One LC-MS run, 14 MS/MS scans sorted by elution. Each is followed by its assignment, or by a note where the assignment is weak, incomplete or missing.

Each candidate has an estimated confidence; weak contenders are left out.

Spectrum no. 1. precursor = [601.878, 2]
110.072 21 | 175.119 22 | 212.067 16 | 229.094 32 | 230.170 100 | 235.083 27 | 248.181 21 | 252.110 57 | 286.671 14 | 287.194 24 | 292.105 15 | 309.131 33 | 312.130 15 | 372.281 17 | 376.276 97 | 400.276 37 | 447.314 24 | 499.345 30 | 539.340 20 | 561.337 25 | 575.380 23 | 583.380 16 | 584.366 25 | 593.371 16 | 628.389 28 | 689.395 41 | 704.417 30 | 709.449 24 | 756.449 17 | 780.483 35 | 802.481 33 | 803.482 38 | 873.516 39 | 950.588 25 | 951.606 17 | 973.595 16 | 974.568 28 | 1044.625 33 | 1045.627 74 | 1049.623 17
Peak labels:
- y1 +K[TMT6plex], 376.276
- y2 +A, 447.314
- y3 +Q, 575.380
- y4 +E, 704.417
- y5 +V, 803.482
- b1 +[TMT6plex]-G, 287.194
- b2 +L, 400.276
- b3 +V, 499.345
- b4 +E, 628.389
- b5 +Q, 756.449
- a2, 372.281
- precursor-NH3 2+, 593.371
- cleaved tag, 230.170
Sequence: [TMT6plex]-GLVEQAK[TMT6plex] (prob. 0.99)
Bonds covered: 6 of 6
Protein's organism: Mus musculus

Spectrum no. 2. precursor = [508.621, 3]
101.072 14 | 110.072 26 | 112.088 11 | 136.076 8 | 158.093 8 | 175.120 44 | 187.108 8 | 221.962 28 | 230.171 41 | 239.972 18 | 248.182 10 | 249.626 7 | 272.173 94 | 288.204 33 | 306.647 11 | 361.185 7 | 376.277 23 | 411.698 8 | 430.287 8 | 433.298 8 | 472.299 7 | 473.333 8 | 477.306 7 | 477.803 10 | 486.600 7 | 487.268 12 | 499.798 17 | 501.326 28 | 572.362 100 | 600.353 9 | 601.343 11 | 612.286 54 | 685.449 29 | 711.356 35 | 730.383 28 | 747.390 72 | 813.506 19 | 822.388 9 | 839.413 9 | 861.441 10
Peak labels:
- y1 +R, 175.120
- y3 +GE, 361.185
- y4 2+ +H, 249.626
- y6 +GG, 612.286
- y6 2+, 306.647
- y7 +V, 711.356
- y8 +Q, 839.413
- b2 +[TMT6plex]-SL, 430.287
- b3 +A, 501.326
- b4 +A, 572.362
- b5 +L, 685.449
- b6 +Q, 813.506
- y1-NH3, 158.093
- y8-NH3, 822.388
- y8-NH3 2+, 411.698
- a3, 473.333
- imm Q, 101.072
- imm H, 110.072
- imm R-NH3, 112.088
- cleaved tag, 230.171
Sequence: [TMT6plex]-SLAALQVGGHGER (prob. 0.99)
Bonds covered: 9 of 12

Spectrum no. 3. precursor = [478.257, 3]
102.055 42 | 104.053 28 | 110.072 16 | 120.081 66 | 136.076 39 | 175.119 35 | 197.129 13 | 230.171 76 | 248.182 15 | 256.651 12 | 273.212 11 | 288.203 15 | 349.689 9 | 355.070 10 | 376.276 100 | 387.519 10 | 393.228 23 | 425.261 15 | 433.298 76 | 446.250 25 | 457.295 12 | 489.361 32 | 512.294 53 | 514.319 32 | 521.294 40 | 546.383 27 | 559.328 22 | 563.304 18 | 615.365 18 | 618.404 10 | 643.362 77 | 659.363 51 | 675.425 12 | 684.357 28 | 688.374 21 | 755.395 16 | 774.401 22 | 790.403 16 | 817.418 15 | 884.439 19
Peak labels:
- y1 +R, 175.119
- y2 +L, 288.203
- y3 +H, 425.261
- y4 +S, 512.294
- y4 2+, 256.651
- y5 +F, 659.363
- y6 +M, 790.403
- b3 +[TMT6plex]-VAG, 457.295
- b4 +G, 514.319
- b5 +E, 643.362
- b6 +M, 774.401
- a5, 615.365
- imm E, 102.055
- imm M, 104.053
- imm H, 110.072
- imm F, 120.081
- cleaved tag, 230.171
Sequence: [TMT6plex]-VAGGEMFSHLR (prob. 0.99)
Bonds covered: 8 of 10
Protein's organism: Mus musculus

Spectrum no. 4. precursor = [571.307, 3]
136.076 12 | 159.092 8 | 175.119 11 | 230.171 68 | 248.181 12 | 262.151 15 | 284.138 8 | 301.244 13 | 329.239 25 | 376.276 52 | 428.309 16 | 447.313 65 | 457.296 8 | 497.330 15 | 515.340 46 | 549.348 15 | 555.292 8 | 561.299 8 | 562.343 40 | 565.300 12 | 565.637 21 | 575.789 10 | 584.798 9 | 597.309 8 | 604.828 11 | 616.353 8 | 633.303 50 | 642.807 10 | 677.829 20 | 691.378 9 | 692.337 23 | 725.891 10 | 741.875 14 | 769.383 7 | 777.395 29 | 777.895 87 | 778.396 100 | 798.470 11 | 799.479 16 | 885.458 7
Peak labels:
- y1 +K[TMT6plex], 376.276
- y2 +A, 447.313
- y3 +D, 562.343
- y9 2+, 642.807
- y10 2+ +V, 692.337
- b1 +[TMT6plex]-V, 329.239
- b2 +V, 428.309
- b3 +S, 515.340
- b5 +PW, 798.470
- b3-H2O, 497.330
- a1, 301.244
- precursor-H2O 3+, 565.300
- precursor-NH3 3+, 565.637
- imm W, 159.092
- cleaved tag, 230.171
Sequence: [TMT6plex]-VVSPWNSEDAK[TMT6plex] + a sodium ion in place of a proton (+21.982 Da) (site open) (prob. 0.90)
Protein's organism: Mus musculus

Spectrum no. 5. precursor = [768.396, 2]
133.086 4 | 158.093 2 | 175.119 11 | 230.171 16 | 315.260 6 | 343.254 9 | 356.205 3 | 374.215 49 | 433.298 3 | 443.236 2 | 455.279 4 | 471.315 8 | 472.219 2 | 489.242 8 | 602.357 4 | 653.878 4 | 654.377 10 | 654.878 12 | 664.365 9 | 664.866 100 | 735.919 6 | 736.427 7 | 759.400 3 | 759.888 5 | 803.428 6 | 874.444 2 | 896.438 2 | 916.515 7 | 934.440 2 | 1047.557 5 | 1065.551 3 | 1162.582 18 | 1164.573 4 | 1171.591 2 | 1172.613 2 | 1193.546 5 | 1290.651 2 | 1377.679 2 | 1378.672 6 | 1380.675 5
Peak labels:
- y1 +R, 175.119
- y3 +QA, 374.215
- y4 +N[Deamidated], 489.242
- y8, 934.440
- y10 +QM, 1193.546
- b1 +[TMT6plex]-I, 343.254
- b2 +Q, 471.315
- b3 +M, 602.357
- b5 +SN, 803.428
- b6 +L, 916.515
- b7 +M, 1047.557
- b8 +N[Deamidated], 1162.582
- b9 +Q, 1290.651
- y1-NH3, 158.093
- y3-H2O, 356.205
- y4-NH3, 472.219
- a1, 315.260
- precursor-H2O 2+, 759.400
- precursor-NH3 2+, 759.888
- cleaved tag, 230.171
Sequence: [TMT6plex]-IQMSNLMN[Deamidated]QAR (prob. 0.99)
Bonds covered: 9 of 10
Protein's organism: Mus musculus

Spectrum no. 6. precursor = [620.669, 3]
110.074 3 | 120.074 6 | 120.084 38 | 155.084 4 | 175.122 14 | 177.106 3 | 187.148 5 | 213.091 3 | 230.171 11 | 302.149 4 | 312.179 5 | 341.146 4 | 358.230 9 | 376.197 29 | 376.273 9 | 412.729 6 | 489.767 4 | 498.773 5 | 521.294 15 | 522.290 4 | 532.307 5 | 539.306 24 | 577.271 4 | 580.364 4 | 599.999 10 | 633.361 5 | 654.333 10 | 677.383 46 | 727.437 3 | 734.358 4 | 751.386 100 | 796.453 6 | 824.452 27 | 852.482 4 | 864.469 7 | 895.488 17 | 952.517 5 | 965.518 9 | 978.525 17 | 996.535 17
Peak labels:
- y2 +HR, 312.179
- y4 +QV, 539.306
- y5 +N[Deamidated], 654.333
- y6 +P, 751.386
- y6 2+, 376.197
- y7 +L, 864.469
- y8 +T, 965.518
- b1 +[TMT6plex]-Q, 358.230
- b2 +Y, 521.294
- b4 +VG, 677.383
- b5 +F, 824.452
- b6 +A, 895.488
- b7 +T, 996.535
- y6-NH3, 734.358
- b7-H2O, 978.525
- a5, 796.453
- int. PN[Deamidated]Q, 341.146
- int. PN[Deamidated]QVH, 577.271
- cleaved tag, 230.171
Sequence: [TMT6plex]-QYVGFATLPN[Deamidated]QVHR (prob. 0.98)
Bonds covered: 10 of 13

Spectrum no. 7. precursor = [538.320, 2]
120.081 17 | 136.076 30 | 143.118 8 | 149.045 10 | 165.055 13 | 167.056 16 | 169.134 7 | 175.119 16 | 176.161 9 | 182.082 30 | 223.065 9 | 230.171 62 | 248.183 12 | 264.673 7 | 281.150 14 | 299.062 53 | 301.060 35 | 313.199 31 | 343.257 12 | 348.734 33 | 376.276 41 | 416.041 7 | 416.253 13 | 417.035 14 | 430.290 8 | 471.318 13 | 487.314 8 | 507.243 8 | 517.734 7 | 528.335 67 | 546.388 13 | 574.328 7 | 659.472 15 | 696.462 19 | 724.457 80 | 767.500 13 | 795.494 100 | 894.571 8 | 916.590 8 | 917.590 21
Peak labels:
- y1 +Y, 182.082
- y2 +V, 281.150
- b1 +[TMT6plex]-L, 343.257
- b2 +Q, 471.318
- b3 +G, 528.335
- b5 +PV, 724.457
- b6 +A, 795.494
- b7 +V, 894.571
- a5, 696.462
- a6, 767.500
- imm Y, 136.076
- cleaved tag, 230.171
Sequence: [TMT6plex]-LQGPVAVY (prob. 0.99)
Bonds covered: 6 of 7
Protein's organism: Mus musculus

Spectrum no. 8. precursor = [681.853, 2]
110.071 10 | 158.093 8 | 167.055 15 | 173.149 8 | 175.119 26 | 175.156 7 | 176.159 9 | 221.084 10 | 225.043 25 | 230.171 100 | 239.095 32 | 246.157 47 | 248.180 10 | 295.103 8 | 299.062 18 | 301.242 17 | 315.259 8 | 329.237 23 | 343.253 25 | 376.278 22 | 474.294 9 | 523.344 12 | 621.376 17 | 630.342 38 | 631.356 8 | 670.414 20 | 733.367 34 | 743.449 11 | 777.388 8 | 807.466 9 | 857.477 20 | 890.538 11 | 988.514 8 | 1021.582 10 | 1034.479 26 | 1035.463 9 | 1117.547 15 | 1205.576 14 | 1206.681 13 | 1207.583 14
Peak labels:
- y1 +R, 175.119
- y2 +A, 246.157
- y6, 733.367
- y8 +WD, 1034.479
- b1 +[TMT6plex]-V, 329.237
- b3 +WD, 630.342
- b5 +LN, 857.477
- b6 +M, 988.514
- b7 +E, 1117.547
- y1-NH3, 158.093
- a1, 301.242
- cleaved tag, 230.171
Sequence: [TMT6plex]-VWDLNMEAR (prob. 0.99)
Bonds covered: 6 of 8
Protein's organism: Mus musculus

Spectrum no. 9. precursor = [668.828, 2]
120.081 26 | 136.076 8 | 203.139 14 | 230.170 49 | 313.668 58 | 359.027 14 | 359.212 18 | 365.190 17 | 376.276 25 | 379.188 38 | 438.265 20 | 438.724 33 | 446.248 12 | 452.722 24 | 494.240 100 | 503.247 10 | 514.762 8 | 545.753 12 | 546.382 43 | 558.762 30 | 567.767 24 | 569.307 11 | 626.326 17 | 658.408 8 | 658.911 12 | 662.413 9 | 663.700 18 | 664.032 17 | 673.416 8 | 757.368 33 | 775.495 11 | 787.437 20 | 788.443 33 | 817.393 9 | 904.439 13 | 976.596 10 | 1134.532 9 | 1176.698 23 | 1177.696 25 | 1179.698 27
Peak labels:
- y2 +LA, 203.139
- b2 +[TMT6plex]-AH, 438.265
- b3 +M, 569.307
- b4 +G, 626.326
- b5 +M, 757.368
- b5 2+, 379.188
- b6 +F, 904.439
- b6 2+, 452.722
- b7 2+ +T, 503.247
- b8 +E, 1134.532
- b8 2+, 567.767
- b7-H2O 2+, 494.240
- b8-H2O 2+, 558.762
- imm F, 120.081
- cleaved tag, 230.170
Sequence: [TMT6plex]-AHMGMFTELA (prob. 0.99)
Bonds covered: 7 of 9

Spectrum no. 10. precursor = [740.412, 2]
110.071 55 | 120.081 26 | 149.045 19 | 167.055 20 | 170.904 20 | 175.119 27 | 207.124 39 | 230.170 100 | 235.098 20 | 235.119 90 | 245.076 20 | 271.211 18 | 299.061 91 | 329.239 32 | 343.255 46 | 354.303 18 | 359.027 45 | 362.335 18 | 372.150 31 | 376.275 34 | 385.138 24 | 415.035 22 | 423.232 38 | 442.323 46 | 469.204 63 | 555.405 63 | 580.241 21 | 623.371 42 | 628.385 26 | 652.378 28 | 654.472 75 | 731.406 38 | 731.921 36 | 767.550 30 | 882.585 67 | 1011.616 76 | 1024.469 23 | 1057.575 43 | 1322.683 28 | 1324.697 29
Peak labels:
- y3 +HTD, 372.150
- y4 +P, 469.204
- b1 +[TMT6plex]-V, 329.239
- b2 +L, 442.323
- b3 +L, 555.405
- b4 +V, 654.472
- b5 +I, 767.550
- b6 +D, 882.585
- b7 +E, 1011.616
- b9 2+ +PH, 623.371
- y5-H2O, 580.241
- precursor-H2O 2+, 731.406
- int. PH-CO, 207.124
- int. PH, 235.119
- int. DE, 245.076
- imm H, 110.071
- cleaved tag, 230.170
Sequence: [TMT6plex]-VLLVIDEPHTD (prob. 0.99)
Bonds covered: 9 of 10
Protein's organism: Mus musculus

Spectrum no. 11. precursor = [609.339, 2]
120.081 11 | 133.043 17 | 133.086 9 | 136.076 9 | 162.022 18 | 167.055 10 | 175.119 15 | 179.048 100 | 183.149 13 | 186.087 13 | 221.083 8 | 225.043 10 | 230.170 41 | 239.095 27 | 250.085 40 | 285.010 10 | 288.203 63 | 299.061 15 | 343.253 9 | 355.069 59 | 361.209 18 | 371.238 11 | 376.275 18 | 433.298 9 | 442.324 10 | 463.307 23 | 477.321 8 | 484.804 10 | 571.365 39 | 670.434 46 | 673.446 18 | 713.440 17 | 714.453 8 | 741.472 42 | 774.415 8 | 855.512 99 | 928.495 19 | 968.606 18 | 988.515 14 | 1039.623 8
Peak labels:
- y1 +C[Carbamidomethyl], 179.048
- y2 +A, 250.085
- b1 +[TMT6plex]-L, 343.253
- b2 +V, 442.324
- b3 +E, 571.365
- b4 +V, 670.434
- b5 +A, 741.472
- b6 +N, 855.512
- b7 +L, 968.606
- int. AN, 186.087
- imm C(cam), 133.043
- cleaved tag, 230.170
Sequence: [TMT6plex]-LVEVANLAC[Carbamidomethyl] (prob. 0.99)
Bonds covered: 8 of 8

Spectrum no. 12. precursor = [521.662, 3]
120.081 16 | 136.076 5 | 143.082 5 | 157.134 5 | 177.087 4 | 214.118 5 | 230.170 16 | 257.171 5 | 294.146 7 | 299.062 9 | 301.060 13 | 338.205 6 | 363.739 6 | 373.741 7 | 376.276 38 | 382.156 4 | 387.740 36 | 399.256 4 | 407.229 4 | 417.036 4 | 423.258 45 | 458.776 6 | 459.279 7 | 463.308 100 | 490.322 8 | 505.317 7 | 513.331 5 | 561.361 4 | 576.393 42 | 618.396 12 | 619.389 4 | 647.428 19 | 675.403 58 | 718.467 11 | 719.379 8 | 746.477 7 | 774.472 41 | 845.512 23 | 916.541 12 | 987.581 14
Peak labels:
- y1 +K[TMT6plex], 376.276
- y2 +S, 463.308
- y3 +I, 576.393
- y4 +A, 647.428
- y5 +A, 718.467
- b2 +[TMT6plex]-FL, 490.322
- b3 +A, 561.361
- b5 +GG, 675.403
- b6 +V, 774.472
- b7 +A, 845.512
- b8 +A, 916.541
- b9 +A, 987.581
- a6, 746.477
- int. AA, 143.082
- int. GGV, 214.118
- imm F, 120.081
- cleaved tag, 230.170
Sequence: [TMT6plex]-FLAGGVAAAISK[TMT6plex] (prob. 0.99)
Bonds covered: 9 of 11
Protein's organism: Mus musculus

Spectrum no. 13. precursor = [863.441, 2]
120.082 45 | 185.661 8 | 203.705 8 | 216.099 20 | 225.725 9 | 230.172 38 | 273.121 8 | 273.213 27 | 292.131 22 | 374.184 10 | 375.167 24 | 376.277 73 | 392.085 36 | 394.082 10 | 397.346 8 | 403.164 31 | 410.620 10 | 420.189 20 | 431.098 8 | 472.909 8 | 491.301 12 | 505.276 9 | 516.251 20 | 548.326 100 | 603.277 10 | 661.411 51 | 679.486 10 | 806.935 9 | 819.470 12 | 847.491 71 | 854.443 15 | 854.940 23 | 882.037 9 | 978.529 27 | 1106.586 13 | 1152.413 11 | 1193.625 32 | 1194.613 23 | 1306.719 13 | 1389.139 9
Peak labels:
- y1 +K[TMT6plex], 376.277
- y2 +D, 491.301
- y3 +G, 548.326
- y4 +I, 661.411
- y5 +W, 847.491
- y6 +M, 978.529
- y7 +Q, 1106.586
- y8 +S, 1193.625
- y9 +L, 1306.719
- b2 +QS, 216.099
- b3 +G, 273.121
- b4 +F, 420.189
- b4-NH3, 403.164
- b5-NH3, 516.251
- b6-NH3, 603.277
- precursor-H2O 2+, 854.443
- precursor-NH3 2+, 854.940
- int. SGF, 292.131
- imm F, 120.082
- cleaved tag, 230.172
Sequence: QSGFLSQMWIGDK[TMT6plex] (prob. 0.99)
Bonds covered: 11 of 12
Protein's organism: Escherichia coli

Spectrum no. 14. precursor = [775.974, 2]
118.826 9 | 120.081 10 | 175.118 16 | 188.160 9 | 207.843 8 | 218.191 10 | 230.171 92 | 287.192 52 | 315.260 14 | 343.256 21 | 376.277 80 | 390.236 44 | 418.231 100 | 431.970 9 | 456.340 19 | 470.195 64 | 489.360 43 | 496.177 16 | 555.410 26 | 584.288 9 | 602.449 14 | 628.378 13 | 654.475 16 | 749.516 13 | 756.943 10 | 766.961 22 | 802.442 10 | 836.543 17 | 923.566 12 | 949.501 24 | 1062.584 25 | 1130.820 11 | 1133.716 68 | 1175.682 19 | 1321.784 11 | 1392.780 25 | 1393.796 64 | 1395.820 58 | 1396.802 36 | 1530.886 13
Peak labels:
- y1 +K[TMT6plex], 376.277
- y2 +L, 489.360
- y3 +I, 602.449
- y4 +F, 749.516
- y5 +S, 836.543
- y6 +S, 923.566
- y8 +PL, 1133.716
- b1 +[TMT6plex]-G, 287.192
- b2 +M, 418.231
- b4 +PL, 628.378
- b6 +SS, 802.442
- b7 +F, 949.501
- b8 +I, 1062.584
- b9 +L, 1175.682
- a2, 390.236
- precursor-H2O 2+, 766.961
- imm F, 120.081
- cleaved tag, 230.171
Sequence: [TMT6plex]-GMPLSSFILK[TMT6plex] (prob. 0.50); else [TMT6plex]-GMPLSSFLLK[TMT6plex] (prob. 0.50)
I/L variants: identical fragment masses.

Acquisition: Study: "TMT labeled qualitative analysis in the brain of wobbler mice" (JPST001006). Material from Mus musculus was analysed. Sample details: material: brain; tmt mix: wobbler and wild type; fraction: 12. Digestion enzyme: trypsin. Acquired on Q Exactive.